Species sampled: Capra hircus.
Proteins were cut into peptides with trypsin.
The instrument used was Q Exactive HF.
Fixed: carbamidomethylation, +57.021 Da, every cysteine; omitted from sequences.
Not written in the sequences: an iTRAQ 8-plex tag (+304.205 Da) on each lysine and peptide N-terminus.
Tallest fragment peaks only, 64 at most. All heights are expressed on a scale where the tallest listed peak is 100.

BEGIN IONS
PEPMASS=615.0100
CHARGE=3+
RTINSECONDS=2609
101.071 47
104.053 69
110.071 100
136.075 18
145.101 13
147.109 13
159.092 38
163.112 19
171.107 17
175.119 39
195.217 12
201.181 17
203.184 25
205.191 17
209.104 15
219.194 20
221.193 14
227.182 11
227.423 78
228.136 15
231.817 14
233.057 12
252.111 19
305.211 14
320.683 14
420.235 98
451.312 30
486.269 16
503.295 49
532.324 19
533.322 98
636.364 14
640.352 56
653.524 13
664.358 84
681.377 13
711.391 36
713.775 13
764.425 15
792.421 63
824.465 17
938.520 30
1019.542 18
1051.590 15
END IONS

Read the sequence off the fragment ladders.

Charge 3+ and m/z 615.0100 put the neutral mass of the precursor at 1842.008 Da.

The y-ion series, read from the C-terminus, with a start of 19.018 (water plus a proton):
y1 175.119: +156.101 = R
y? 503.295: +328.176 = a stretch of undetermined residues
y? 640.352: +137.057 = H
y? 711.391: +71.039 = A
y? 824.465: +113.074 = L/I
y? 938.520: +114.055 = N
y? 1051.590: +113.070 = L/I
From the last y ion to the intact peptide (MH+): 791.43 = a stretch of undetermined residues

The b ions, taken from the N-terminus, build up from a proton (1.007):
b1 420.235: +419.228 = tentatively D, after taking off the terminal +304.21
b2 533.322: +113.087 = L/I
b3 664.358: +131.036 = M
b4 792.421: +128.063 = Q
b6 1019.542: +227.121 = a gap that fits A + R, or L/I + N, or Q + V (order open)

Partial sequence: [419.228 Da]LMQLNLAH[328.176 Da]R. Read L as L or I.

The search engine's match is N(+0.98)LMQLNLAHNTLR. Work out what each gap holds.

419.228: (+304.21)-N(+0.98), 419.232 by calculation
328.176: NTL, 328.175 by calculation
The whole peptide comes to 1842.009 Da, against 1842.008 measured.

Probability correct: 0.99
Peaks accounted for: imm H 110.071; b1 420.235; b2 533.322; b3 664.358; imm M 104.053; b4 792.421; y5 640.352; y4 503.295; imm Q 101.071; y1 175.119; y6 711.391; y8 938.520; internal-HN 252.111; b6 1019.542; y7 824.465; y4-NH3 486.269; internal-AH 209.104; y9 1051.590; internal-LN 228.136; a4 764.425; cleaved tag 305.211; y5^2 320.683; a3 636.364